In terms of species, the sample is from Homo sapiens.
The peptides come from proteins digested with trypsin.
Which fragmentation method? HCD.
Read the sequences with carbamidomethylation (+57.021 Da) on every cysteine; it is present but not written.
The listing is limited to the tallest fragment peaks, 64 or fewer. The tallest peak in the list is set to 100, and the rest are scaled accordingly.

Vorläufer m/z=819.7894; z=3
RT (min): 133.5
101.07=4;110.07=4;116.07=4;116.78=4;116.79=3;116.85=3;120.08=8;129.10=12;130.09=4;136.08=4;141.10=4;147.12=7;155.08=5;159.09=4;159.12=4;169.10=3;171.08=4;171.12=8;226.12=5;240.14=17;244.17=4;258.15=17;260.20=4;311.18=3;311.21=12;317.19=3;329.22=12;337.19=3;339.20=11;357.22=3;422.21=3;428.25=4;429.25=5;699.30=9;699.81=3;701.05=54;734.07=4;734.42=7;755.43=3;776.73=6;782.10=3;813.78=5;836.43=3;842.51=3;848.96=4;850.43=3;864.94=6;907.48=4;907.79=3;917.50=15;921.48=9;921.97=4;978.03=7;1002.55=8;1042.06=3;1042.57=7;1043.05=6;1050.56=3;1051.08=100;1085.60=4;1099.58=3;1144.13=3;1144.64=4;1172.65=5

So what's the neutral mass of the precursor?
From (m/z − 1.00728) × 3 we get 2456.346 Da.

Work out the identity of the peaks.
110.07 (imm(H)) | 130.09 (y1-NH3) | 147.12 (y1) | 171.12 (b2) | 240.14 (b3-H2O) | 258.15 (b3) | 260.20 (y2) | 329.22 (a4) | 339.20 (b4-H2O) | 357.22 (b4) | 734.07 (y21^3) | 734.42 (y21^3 iso1) | 782.10 (y23^3) | 813.78 (p-H2O^3) | 842.51 (y8) | 848.96 (y16^2) | 917.50 (y17^2) | 1002.55 (y19^2) | 1042.06 (y20-H2O^2) | 1042.57 (y20-NH3^2) | 1043.05 (b21^2) | 1051.08 (y20^2) | 1085.60 (y11) | 1099.58 (b22^2) | 1144.13 (y22^2) | 1172.65 (y23^2)

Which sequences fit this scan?
IGSVPGIHQLRDVGGEGVQQGLLK
Reliability: 99%